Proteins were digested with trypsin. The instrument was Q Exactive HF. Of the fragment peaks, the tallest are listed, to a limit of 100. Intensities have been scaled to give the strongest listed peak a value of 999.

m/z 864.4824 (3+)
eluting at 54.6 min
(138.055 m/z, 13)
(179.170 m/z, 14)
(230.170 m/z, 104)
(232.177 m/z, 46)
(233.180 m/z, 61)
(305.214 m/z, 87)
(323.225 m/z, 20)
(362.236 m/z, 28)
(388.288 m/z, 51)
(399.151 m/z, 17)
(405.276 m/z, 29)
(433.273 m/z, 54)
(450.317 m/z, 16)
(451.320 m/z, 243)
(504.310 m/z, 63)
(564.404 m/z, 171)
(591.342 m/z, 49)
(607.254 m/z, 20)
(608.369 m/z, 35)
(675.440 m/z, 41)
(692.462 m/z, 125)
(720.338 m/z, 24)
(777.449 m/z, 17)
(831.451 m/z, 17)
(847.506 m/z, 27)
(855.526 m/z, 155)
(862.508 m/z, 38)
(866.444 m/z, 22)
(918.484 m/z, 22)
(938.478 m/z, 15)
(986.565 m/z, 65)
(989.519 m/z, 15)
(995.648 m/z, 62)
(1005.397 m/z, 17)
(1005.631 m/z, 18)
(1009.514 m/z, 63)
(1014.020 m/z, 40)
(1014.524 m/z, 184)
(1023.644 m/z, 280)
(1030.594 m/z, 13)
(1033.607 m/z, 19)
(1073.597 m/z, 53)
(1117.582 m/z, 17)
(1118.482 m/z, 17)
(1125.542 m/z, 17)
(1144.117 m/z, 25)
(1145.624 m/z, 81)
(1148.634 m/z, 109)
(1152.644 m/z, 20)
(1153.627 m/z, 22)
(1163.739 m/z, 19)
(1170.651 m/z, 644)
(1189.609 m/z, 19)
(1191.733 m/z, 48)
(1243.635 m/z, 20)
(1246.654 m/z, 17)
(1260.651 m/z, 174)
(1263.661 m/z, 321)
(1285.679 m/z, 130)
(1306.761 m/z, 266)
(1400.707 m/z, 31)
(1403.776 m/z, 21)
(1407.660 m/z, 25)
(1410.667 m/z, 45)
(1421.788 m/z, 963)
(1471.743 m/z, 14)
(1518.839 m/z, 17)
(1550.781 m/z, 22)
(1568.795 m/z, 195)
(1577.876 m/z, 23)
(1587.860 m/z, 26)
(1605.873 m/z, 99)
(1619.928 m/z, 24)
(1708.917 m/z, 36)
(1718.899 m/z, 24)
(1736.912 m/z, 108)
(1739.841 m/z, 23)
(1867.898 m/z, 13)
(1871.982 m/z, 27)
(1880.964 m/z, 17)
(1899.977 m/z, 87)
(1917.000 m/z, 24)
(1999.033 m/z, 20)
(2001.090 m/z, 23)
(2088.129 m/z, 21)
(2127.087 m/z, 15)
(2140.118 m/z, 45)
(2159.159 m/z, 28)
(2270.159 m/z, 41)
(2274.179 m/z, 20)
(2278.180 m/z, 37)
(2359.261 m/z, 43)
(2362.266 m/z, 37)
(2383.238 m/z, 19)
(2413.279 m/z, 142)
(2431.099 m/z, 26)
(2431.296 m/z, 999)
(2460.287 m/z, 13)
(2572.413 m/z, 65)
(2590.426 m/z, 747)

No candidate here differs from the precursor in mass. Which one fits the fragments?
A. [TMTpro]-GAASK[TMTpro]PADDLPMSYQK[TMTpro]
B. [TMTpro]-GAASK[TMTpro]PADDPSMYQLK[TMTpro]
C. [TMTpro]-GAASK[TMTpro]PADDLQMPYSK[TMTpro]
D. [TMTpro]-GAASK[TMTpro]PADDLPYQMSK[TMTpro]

Option B. b and y ion matches: 17 for A, 27 for B, 17 for C and 17 for D.

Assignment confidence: 99%
Annotated peaks:
* 305.21 = intact tag
* 362.24 = b1
* 399.15 = int(PADD)
* 405.28 = a2
* 433.27 = b2
* 451.32 = y1
* 504.31 = b3
* 564.40 = y2
* 591.34 = b4
* 607.25 = int(PSMYQ)
* 675.44 = y3-NH3
* 692.46 = y3
* 720.34 = int(PSMYQL)
* 855.53 = y4
* 986.57 = y5
* 995.65 = a5
* 1005.63 = b5-H2O
* 1014.52 = b14(2+)
* 1023.64 = b5
* 1073.60 = y6
* 1152.64 = y7-H2O
* 1153.63 = y7-NH3
* 1163.74 = a7
* 1170.65 = y7
* 1191.73 = b7
* 1285.68 = y8
* 1306.76 = b8
* 1400.71 = y9
* 1403.78 = b9-H2O
* 1421.79 = b9
* 1471.74 = y10
* 1518.84 = b10
* 1550.78 = y11-H2O
* 1568.80 = y11
* 1577.88 = a11
* 1587.86 = b11-H2O
* 1605.87 = b11
* 1708.92 = a12
* 1718.90 = b12-H2O
* 1736.91 = b12
* 1871.98 = a13
* 1899.98 = b13
* 2001.09 = y12
* 2088.13 = y13
* 2159.16 = y14